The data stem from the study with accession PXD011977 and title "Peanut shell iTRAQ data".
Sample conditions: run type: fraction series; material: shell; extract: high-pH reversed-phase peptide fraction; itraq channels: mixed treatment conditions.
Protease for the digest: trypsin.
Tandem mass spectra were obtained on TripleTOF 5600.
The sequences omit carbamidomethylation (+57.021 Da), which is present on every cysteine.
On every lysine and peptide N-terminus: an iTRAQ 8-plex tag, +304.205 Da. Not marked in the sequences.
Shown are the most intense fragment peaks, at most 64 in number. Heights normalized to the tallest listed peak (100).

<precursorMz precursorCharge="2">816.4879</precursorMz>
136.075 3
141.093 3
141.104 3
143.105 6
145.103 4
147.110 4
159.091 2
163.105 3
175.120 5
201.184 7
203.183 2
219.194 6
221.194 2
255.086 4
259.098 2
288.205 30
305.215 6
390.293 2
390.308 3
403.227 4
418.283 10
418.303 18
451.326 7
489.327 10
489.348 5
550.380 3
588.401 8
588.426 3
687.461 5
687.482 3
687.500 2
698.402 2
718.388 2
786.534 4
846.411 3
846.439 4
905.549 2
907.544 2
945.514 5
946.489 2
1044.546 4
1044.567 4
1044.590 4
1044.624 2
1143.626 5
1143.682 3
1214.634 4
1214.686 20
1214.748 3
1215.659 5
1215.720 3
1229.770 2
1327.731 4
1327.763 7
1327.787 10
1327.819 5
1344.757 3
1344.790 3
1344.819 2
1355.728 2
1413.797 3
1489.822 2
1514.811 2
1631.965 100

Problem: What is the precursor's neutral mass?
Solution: 1630.961 Da = 2 × (m/z − 1.00728).

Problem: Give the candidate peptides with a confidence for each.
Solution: IAVVVGAVTDDIR, probability 0.99

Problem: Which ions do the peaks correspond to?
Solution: {"y1": 175.120, "y2": 288.205, "a1": 390.308, "y3": 403.227, "b1": 418.303, "b2": 489.327, "b3": 588.401, "b4": 687.461, "b5": 786.534, "y8": 846.439, "y9": 945.514, "y10": 1044.567, "y11": 1143.626, "y12": 1214.686, "b11": 1344.757, "parent": 1631.965}

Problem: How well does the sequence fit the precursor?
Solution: Error +3.2 ppm vs. calculated m/z 816.4853.

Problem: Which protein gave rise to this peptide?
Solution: Large ribosomal subunit protein uL15/eL18 domain-containing protein (Ahy_A06g027051, A0A445CMH8), residues 78 to 90 (other genes whose proteins hold it: 1).

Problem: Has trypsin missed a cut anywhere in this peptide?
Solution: Zero missed sites.

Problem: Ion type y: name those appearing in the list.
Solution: y1, y2, y3, y8, y9, y10, y11 and y12.